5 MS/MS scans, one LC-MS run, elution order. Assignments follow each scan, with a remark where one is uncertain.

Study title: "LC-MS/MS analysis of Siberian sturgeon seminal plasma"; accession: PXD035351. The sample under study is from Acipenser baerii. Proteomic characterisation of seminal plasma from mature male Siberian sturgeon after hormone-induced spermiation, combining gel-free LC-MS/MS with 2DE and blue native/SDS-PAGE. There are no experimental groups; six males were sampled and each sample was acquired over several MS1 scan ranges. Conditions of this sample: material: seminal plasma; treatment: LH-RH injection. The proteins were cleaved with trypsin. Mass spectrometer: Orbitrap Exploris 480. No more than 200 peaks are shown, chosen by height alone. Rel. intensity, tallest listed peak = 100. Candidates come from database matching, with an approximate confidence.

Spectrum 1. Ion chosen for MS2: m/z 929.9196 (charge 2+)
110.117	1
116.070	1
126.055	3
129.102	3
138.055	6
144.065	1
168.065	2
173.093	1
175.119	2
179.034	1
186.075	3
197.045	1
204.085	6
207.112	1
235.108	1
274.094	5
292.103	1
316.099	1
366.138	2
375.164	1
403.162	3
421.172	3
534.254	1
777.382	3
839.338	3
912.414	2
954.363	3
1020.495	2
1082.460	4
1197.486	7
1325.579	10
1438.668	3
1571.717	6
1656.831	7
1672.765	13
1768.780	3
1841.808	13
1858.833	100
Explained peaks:
| m/z | ion |
|---|---|
| 175.119 | y1 |
| 421.172 | y3 |
| 534.254 | y4 |
| 1197.486 | b10 |
| 1325.579 | b11 |
| 1438.668 | b12 |
| 1858.833 | precursor |
Leading candidate: LFTGC[+45.9877]C[+45.9877]LNPRKLC[+45.9877]PR (70%)

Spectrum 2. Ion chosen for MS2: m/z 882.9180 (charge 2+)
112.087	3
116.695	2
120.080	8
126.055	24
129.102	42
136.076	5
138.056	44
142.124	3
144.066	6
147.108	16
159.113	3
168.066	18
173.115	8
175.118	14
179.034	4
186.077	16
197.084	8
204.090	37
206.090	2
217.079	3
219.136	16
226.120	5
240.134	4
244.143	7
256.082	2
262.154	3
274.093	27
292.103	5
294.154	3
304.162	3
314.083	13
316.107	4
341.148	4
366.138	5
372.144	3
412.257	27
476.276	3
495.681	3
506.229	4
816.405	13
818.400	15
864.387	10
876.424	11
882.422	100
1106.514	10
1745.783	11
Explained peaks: nothing assigned
Leading candidate: none found

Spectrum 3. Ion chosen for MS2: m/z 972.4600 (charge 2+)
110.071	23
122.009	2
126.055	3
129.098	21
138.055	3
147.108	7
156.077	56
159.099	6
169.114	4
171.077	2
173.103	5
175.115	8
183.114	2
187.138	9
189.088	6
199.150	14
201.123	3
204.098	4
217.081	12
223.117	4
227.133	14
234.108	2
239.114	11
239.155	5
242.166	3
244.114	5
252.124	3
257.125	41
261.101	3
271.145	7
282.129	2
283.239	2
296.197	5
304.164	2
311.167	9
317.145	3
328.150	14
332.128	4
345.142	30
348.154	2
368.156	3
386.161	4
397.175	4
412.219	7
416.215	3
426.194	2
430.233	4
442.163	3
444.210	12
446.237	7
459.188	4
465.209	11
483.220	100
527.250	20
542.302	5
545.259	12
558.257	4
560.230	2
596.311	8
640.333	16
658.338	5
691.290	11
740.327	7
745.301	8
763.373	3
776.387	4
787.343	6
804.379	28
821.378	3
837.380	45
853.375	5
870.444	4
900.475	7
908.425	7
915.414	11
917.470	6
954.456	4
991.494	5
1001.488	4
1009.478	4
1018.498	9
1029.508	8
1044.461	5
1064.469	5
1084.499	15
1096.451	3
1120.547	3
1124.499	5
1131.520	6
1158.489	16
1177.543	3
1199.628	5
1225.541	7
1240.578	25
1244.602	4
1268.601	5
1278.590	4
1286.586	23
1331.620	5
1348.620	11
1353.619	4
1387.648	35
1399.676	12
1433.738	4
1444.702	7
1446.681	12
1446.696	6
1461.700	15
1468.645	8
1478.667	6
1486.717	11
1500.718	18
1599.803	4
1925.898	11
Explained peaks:
| m/z | ion |
|---|---|
| 1158.489 | y9 |
| 1286.586 | y10 |
| 1399.676 | y11 |
| 189.088 | b2 |
| 545.259 | b5 |
| 658.338 | b6 |
| 917.470 | b8 |
| 171.077 | b2-H2O |
| 527.250 | b5-H2O |
| 640.333 | b6-H2O |
| 1029.508 | b9-NH3 |
Leading candidate: TSVEQLKMEAC[+45.9877]M[+15.9949]DRIK (50%); alternatively TSVEQLKM[+15.9949]EAC[+45.9877]MDRIK (10%)
Localization is not certain.

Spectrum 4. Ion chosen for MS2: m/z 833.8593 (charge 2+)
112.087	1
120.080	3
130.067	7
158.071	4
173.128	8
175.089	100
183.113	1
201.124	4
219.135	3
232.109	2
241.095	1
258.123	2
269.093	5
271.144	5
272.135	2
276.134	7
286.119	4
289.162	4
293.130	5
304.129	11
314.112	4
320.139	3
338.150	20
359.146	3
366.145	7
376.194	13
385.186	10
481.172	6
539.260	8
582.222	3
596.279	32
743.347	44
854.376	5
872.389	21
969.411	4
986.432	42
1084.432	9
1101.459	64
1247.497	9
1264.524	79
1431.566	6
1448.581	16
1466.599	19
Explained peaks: nothing assigned
Leading candidate: unidentified

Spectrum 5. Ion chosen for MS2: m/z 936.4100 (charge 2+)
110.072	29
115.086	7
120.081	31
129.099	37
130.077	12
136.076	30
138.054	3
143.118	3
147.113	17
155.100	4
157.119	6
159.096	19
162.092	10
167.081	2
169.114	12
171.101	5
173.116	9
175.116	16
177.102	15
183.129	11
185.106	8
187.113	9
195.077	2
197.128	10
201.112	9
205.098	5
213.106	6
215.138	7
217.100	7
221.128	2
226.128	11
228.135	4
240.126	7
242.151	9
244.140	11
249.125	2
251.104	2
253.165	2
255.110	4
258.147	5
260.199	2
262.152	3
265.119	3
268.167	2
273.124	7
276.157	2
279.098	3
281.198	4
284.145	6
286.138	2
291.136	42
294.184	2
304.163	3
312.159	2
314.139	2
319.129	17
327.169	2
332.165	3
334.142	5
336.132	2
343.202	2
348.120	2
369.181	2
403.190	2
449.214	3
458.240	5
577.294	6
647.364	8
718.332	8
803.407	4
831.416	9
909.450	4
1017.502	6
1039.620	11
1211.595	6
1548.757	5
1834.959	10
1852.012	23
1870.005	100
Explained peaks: nothing assigned
Leading candidate: not identified